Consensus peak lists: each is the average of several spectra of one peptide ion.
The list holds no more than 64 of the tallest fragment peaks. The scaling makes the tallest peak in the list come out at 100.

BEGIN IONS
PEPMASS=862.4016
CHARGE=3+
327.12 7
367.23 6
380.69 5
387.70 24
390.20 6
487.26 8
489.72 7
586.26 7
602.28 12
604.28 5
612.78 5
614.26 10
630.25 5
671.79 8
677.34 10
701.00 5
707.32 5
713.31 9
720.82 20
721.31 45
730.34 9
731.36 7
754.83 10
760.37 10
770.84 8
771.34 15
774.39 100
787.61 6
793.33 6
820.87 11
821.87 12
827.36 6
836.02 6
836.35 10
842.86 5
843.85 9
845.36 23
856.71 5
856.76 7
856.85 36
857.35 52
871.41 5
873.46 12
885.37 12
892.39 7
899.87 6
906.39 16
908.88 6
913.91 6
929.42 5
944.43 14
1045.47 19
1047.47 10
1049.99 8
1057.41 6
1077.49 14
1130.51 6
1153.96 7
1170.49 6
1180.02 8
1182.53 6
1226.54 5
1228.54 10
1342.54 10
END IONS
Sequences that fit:
- RESYWYN(deam)GIGN(deam)VVTVDQDPNTR	0.99
Formula: C112H165N31O40
Bond coverage: 13 of 21
Order not fixed by the main ion series: R1-Y6, N7-G8, N20-R22
Assignments: {"327.12": "int(DPN)", "390.20": "y3+", "487.26": "y4+", "602.28": "y5+", "614.26": "b10++", "671.79": "b11++", "713.31": "y6-NH3+", "721.31": "b12++", "730.34": "y6+", "770.84": "b13++", "827.36": "y7-H2O+", "845.36": "y7+", "856.71": "parent-NH3+++", "885.37": "b6+", "944.43": "y8+", "1045.47": "y9+", "1057.41": "b8+", "1170.49": "b9+", "1342.54": "b11+"}

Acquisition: Sampled organism(s): Zea mays. Fragmentation type: CID.